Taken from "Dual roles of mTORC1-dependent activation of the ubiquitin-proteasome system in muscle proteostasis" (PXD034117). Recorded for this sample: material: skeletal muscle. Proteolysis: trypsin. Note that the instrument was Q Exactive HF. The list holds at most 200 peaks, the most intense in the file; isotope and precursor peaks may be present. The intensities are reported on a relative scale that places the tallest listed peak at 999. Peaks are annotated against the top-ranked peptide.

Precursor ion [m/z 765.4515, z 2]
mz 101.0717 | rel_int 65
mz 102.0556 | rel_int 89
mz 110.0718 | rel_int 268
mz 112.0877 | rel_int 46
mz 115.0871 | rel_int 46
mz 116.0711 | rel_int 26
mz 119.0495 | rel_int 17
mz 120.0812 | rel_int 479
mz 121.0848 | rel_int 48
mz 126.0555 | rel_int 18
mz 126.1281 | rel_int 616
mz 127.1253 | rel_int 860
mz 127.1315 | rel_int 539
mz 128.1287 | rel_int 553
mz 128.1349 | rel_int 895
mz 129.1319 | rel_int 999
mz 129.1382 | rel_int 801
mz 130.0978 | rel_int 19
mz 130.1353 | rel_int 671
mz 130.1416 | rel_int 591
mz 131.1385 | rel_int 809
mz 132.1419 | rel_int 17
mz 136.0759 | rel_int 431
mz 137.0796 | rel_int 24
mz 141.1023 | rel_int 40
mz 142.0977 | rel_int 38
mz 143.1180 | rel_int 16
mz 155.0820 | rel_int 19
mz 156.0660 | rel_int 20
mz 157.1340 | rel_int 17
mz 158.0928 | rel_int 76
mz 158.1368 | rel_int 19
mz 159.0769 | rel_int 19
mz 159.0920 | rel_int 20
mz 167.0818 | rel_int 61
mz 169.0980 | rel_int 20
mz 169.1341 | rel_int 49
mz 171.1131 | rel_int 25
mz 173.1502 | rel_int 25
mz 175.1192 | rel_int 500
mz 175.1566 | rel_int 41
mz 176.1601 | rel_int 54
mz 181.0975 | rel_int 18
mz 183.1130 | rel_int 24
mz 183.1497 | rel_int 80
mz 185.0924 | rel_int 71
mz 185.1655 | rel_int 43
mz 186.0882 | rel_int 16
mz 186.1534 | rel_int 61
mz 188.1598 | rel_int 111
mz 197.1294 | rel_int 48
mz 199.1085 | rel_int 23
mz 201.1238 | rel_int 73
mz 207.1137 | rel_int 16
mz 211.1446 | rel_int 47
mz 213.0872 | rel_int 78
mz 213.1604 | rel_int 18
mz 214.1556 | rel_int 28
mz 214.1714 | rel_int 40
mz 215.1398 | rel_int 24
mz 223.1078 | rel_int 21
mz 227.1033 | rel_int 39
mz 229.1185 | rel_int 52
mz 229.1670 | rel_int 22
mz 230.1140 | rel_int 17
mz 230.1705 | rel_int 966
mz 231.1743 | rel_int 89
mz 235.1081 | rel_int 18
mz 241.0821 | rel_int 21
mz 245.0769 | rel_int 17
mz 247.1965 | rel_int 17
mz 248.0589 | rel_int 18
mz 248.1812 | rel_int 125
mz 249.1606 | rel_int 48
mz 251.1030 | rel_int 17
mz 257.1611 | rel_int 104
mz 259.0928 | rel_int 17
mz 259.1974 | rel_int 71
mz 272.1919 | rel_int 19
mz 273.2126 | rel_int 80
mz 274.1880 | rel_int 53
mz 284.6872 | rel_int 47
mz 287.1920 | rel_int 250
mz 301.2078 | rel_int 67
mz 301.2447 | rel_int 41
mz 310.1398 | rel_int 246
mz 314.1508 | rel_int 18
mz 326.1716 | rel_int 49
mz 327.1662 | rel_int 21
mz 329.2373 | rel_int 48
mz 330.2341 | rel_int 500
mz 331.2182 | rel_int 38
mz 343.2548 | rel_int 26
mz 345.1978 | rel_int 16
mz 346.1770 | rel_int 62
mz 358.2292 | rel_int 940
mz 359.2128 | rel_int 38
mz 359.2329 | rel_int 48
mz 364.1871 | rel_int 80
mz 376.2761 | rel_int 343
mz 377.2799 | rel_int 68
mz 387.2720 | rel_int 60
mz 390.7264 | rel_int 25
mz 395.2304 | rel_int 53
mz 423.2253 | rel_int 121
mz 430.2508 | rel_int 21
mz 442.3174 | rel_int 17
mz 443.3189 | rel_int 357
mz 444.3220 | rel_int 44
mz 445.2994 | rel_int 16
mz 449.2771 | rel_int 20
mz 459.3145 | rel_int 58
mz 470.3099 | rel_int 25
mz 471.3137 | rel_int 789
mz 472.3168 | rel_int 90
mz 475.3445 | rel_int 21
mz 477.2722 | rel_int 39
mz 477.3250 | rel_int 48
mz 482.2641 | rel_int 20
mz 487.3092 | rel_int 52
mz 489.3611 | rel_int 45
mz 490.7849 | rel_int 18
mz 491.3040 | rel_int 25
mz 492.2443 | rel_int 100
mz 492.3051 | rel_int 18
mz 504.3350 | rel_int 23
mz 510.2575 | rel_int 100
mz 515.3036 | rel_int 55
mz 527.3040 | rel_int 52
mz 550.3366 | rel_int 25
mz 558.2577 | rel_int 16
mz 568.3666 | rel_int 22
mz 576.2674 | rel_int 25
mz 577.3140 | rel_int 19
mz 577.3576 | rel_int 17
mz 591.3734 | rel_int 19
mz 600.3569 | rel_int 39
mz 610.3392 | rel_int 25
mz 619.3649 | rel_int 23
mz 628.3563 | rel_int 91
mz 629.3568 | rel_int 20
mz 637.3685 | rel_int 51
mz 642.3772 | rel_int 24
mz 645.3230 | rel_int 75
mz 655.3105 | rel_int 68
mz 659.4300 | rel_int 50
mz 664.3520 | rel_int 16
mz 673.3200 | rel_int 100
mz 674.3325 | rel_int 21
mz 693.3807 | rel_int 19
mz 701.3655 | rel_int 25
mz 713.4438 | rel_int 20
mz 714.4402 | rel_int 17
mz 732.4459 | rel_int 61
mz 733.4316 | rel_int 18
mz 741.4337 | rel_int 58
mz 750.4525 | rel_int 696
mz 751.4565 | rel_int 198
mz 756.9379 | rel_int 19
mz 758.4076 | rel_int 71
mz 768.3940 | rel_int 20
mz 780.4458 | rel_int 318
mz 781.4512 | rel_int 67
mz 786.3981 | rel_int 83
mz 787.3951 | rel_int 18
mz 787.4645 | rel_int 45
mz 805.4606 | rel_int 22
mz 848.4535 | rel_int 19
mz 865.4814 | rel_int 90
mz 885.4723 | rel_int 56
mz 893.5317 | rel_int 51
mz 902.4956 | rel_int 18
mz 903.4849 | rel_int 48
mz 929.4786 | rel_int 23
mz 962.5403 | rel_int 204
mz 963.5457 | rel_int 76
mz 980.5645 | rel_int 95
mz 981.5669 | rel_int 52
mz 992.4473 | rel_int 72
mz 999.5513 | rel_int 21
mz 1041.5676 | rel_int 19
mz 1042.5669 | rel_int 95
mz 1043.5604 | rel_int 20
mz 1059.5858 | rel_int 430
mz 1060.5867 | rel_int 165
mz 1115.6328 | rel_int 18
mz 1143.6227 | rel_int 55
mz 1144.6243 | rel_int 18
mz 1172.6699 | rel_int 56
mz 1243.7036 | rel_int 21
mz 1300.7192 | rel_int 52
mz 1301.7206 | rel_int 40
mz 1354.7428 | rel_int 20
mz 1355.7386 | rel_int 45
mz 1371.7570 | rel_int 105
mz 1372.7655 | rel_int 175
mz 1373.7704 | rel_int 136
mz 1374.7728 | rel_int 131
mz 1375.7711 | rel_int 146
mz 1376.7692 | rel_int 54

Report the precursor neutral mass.
By the relation M = (m/z − 1.00728) × 2, M is 1528.888 Da.

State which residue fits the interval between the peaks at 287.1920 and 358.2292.
Gap: 71.0372 | Match: alanine (A) | Residue mass: 71.0371

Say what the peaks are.
R-NH3 immonium (112.0877), reporter ion (126.1281), reporter ion (127.1253), reporter ion (127.1315), reporter ion (128.1287), reporter ion (128.1349), reporter ion (129.1319), reporter ion (129.1382), reporter ion (130.1353), reporter ion (130.1416), reporter ion (131.1385), reporter ion M+1 (132.1419), Y immonium (136.0759), Y immonium M+1 (137.0796), y1-NH3 (158.0928), y1 (175.1192), internal-LS-H2O (183.1130), internal-LP-CO (183.1497), internal-PD-CO (185.0924), internal-IV-CO (185.1655), internal-LS (201.1238), internal-LP (211.1446), internal-PD (213.0872), internal-IV (213.1604), internal-SY-CO (223.1078), internal-DL (229.1185), cleaved tag (230.1705), cleaved tag M+1 (231.1743), internal-SY (251.1030), y2-NH3 (257.1611), a1 (259.1974), y2 (274.1880), b1 (287.1920), internal-PPD (310.1398), internal-PDL (326.1716), a2 (330.2341), internal-LSY-H2O (346.1770), b2 (358.2292), b2 M+1 (359.2329), internal-LSY (364.1871), y3 (387.2720), internal-LPPD (423.2253), a3 (443.3189), a3 M+1 (444.3220), b3 (471.3137), b3 M+1 (472.3168), internal-LSYI (477.2722), internal-PPDLS (510.2575), y4 (550.3366), b4 (568.3666), internal-PDLSY (576.2674), y5 (637.3685), internal-PPDLSY (673.3200), y6-H2O (732.4459), y6-NH3 (733.4316), y6 (750.4525), y6 M+1 (751.4565), prec-NH3++ (756.9379), b6 (780.4458), b6 M+1 (781.4512), y7-NH3 (848.4535), y7 (865.4814), b7 (893.5317), y8 (962.5403), y8 M+1 (963.5457), b8 (980.5645), b8 M+1 (981.5669), y9-H2O (1041.5676), y9-NH3 (1042.5669), y9 (1059.5858), y9 M+1 (1060.5867), a9 (1115.6328), b9 (1143.6227), b9 M+1 (1144.6243), y10 (1172.6699), y11 (1243.7036)

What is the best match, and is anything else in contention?
* (+229.16)-GALPPDLSYIVR, 99%

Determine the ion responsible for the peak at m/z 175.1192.
At m/z 175.1192 the ion is y1, which denotes the last residue (R), charge 1+.